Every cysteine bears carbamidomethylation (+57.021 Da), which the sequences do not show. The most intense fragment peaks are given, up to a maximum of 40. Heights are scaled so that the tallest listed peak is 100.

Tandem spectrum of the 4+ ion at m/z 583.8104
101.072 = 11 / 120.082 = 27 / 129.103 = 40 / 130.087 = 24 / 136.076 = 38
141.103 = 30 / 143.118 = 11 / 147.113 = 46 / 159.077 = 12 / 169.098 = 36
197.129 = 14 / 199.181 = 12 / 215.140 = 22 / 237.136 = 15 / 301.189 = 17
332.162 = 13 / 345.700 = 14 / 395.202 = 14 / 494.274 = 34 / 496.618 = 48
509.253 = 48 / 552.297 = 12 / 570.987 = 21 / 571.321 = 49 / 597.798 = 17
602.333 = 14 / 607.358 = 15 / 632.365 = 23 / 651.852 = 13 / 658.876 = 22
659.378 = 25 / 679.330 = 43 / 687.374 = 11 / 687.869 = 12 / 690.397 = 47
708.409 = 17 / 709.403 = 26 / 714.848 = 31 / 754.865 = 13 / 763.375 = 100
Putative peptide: VHSAVITVPAYFNDSQRQATK 99%
Chemical formula: C103H162N30O32
Theoretical neutral mass: 2331.1971 Da
Precursor error: +6.6 ppm
Intensity explained: 71%
Backbone bonds with an ion: 10 of 20
Protein match: Heat shock-related 70 kDa protein 2 (HSPA2, P54652)
Species: Homo sapiens
Residues whose order the peaks leave open: V1-H2, S3-A4, F12-T20
Peaks accounted for: 147.113 = y1; 597.798 = y10++; 679.330 = y11++; 714.848 = y12++; 763.375 = y13++; 509.253 = y13+++; 237.136 = b2; 395.202 = b4; 494.274 = b5; 607.358 = b6; 708.409 = b7; 129.103 = y1-H2O; 130.087 = y1-NH3; 301.189 = y3-H2O; 754.865 = y13-NH3++; 690.397 = b7-H2O; 345.700 = b7-H2O++; 141.103 = internal PA-CO; 159.077 = internal SA; 169.098 = internal PA; 197.129 = internal VP; 215.140 = internal IT; 332.162 = internal PAY; 101.072 = imm(Q); 120.082 = imm(F); 136.076 = imm(Y)

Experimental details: Source organism: Homo sapiens. The sample: material: colorectal tissue, microdissected cells (FFPE); clinical group: cancer. Digestion enzyme: trypsin. Acquired with HCD fragmentation.